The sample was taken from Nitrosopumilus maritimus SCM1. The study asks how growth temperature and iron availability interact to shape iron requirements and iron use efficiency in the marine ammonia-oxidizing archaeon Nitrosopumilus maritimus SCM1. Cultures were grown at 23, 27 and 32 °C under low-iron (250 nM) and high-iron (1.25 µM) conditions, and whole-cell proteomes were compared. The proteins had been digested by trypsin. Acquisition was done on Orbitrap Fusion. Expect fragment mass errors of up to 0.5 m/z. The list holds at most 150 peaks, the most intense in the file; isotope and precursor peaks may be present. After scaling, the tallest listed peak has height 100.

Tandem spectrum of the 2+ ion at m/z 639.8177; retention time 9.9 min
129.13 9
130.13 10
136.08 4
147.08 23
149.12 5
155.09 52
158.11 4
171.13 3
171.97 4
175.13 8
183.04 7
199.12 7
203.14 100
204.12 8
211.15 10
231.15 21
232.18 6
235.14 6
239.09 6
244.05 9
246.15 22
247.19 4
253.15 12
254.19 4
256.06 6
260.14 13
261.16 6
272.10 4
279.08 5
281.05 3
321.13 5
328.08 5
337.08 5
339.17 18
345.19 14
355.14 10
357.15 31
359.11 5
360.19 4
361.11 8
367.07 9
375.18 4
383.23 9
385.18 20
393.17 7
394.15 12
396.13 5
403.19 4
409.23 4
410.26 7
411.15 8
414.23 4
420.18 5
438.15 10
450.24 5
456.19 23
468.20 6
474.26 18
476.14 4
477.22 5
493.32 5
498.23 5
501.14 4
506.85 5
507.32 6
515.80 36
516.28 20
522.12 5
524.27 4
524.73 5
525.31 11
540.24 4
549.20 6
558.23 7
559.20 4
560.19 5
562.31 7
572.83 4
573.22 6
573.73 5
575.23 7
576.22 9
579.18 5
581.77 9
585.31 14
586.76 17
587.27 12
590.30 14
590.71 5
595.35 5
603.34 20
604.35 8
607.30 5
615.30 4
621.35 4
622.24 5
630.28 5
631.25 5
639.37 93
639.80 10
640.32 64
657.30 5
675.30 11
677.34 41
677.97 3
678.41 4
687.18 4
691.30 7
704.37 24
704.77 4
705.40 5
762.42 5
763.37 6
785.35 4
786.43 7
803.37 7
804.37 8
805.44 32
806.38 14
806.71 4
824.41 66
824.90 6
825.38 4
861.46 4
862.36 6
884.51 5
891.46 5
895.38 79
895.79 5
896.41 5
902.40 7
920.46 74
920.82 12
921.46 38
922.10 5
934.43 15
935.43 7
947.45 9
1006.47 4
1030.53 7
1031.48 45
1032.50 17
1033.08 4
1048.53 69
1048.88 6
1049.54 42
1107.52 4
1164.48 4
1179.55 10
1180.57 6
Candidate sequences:
1. VMQDTTEEVVK	almost certain, 99%
Formula: C53H91N13O21S
Calculated monoisotopic mass: 1277.6173 Da
Precursor mass error: +2.8 ppm
Share of listed intensity explained: 33%
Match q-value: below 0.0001
Protein: Phasin family protein (Nmar_0992, A9A3F6)
Protein positions: 82-92
Organism: Nitrosopumilus maritimus
Residues whose order the peaks leave open: none
Annotated peaks: y_1-H2O at 129.13, y_1-NH3 at 130.13, y_1 at 147.08, a_2 at 203.14, b_2 at 231.15, y_2 at 246.15, y_3 at 345.19, b_3 at 359.11, b_4-H2O at 456.19, y_4 or b_4 at 474.26, b_5-NH3 at 558.23, b_5 at 575.23, y_5-H2O at 585.31, y_10²⁺ at 590.30, y_5 at 603.34, y_5 13C at 604.35, y_6 at 704.37, y_7 at 805.44, y_7 13C at 806.38, y_8 at 920.46, b_8 at 934.43, b_8 13C at 935.43, y_9-H2O at 1030.53, y_9-NH3 at 1031.48, y_9-NH3 13C at 1032.50, y_9 at 1048.53, y_10 at 1179.55, y_10 13C at 1180.57